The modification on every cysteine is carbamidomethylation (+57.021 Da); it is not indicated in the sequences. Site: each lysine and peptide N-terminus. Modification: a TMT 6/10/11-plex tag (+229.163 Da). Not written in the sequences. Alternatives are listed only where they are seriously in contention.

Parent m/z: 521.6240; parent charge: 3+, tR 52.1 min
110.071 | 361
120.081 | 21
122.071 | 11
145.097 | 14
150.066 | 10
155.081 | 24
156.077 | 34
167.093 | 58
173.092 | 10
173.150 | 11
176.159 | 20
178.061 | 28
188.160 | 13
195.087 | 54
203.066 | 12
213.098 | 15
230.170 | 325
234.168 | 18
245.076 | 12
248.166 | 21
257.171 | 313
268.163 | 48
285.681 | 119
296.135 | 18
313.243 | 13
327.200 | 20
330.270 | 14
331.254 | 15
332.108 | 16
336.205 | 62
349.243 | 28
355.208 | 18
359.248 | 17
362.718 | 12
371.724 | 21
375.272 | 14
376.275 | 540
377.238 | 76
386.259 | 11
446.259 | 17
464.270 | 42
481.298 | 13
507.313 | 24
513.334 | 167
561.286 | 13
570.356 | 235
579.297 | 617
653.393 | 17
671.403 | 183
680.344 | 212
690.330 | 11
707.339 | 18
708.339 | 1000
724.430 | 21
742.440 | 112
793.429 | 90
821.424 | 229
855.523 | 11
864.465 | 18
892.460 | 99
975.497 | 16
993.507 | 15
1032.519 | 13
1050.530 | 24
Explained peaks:
* 376.28 = y1 +K
* 513.33 = y2 +H
* 257.17 = y2++
* 570.36 = y3 +G
* 285.68 = y3++
* 671.40 = y4 +T
* 336.21 = y4++
* 742.44 = y5 +A
* 371.72 = y5++
* 855.52 = y6 +I
* 377.24 = b1 +F
* 464.27 = b2 +S
* 579.30 = b3 +D
* 708.34 = b4 +E
* 821.42 = b5 +I
* 892.46 = b6 +A
* 993.51 = b7 +T
* 1050.53 = b8 +G
* 359.25 = y1-NH3
* 653.39 = y4-H2O
* 327.20 = y4-H2O++
* 724.43 = y5-H2O
* 362.72 = y5-H2O++
* 446.26 = b2-H2O
* 561.29 = b3-H2O
* 690.33 = b4-H2O
* 975.50 = b7-H2O
* 1032.52 = b8-H2O
* 349.24 = a1
* 680.34 = a4
* 793.43 = a5
* 864.47 = a6
* 145.10 = int(AT-CO)
* 155.08 = int(AT-H2O)
* 167.09 = int(GH-CO)
* 173.09 = int(AT)
* 195.09 = int(GH)
* 203.07 = int(SD)
* 245.08 = int(DE)
* 296.14 = int(TGH)
* 332.11 = int(SDE)
* 110.07 = Imm-H
* 120.08 = Imm-F
* 230.17 = cleaved tag
Plausible peptides: {"FSDEIATGHK": "99%"}
Modified residues: only the fixed ones; Molecular formula: C64[13C]8H113N15[15N]2O21; Calculated mass: 1561.8506 Da; Precursor error: -0.3 ppm; Cleavages seen: 9 of 9; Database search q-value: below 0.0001; Protein match: Restin homolog (CLIP-190, Q9VJE5); Protein positions: 996-1005; Observed mass: 1561.850 Da; Order taken from the database: none

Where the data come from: Taxonomy: Drosophila melanogaster. Recorded for this sample: material: embryos; time: 18-24 h after egg laying; extract: anti-HA immunoprecipitation; mixed conditions: BRWD3-HA IP and Oregon-R control IP, 3 replicates each. The peptides result from digestion with trypsin. Peptides were fragmented with HCD and the spectra were recorded on Orbitrap Fusion.